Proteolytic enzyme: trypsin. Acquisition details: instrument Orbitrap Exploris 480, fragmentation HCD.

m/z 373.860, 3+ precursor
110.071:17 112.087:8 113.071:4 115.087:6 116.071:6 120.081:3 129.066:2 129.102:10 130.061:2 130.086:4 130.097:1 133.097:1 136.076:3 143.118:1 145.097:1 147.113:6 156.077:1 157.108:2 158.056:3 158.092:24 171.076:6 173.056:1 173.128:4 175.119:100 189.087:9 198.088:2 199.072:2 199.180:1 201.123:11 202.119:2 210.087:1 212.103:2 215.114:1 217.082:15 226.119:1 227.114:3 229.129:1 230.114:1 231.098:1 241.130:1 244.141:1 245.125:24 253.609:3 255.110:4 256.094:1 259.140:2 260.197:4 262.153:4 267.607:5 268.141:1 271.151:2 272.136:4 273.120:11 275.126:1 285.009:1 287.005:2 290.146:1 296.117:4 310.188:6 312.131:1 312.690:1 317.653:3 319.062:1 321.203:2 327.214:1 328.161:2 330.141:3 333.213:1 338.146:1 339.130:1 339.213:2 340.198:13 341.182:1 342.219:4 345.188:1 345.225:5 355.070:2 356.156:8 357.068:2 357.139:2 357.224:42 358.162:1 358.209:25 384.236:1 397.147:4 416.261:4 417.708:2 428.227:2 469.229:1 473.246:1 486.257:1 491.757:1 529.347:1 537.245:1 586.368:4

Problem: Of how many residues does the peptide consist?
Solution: 11 residues in total.

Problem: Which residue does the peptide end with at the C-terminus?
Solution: That is arginine (R).

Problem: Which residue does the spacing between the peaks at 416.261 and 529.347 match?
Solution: Subtraction gives 113.086, which matches the residue mass of leucine or isoleucine (L/I) (113.084).

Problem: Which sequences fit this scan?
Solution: HGSDHGLAVAR
Estimated probability: 99%

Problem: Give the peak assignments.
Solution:
y1 175.12
y3 345.23
y4 416.26
y5 529.35
y6 586.37
y10++ 491.76
b4 397.15
b5++ 267.61
b6++ 296.12
y1-H2O 157.11
y1-NH3 158.09
y2-NH3 229.13
y3-H2O 327.21
immonium H 110.07
immonium R-NH3 112.09

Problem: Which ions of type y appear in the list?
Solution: y1, y3, y4, y5, y6 and y10.

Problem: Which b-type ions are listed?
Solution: b4, b5 and b6.

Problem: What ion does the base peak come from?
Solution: mz=175.119; ion=y1; description=the last residue (R), charge 1+

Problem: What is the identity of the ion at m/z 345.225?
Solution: At m/z 345.225 the ion is y3, which denotes the last 3 residues (VAR), charge 1+.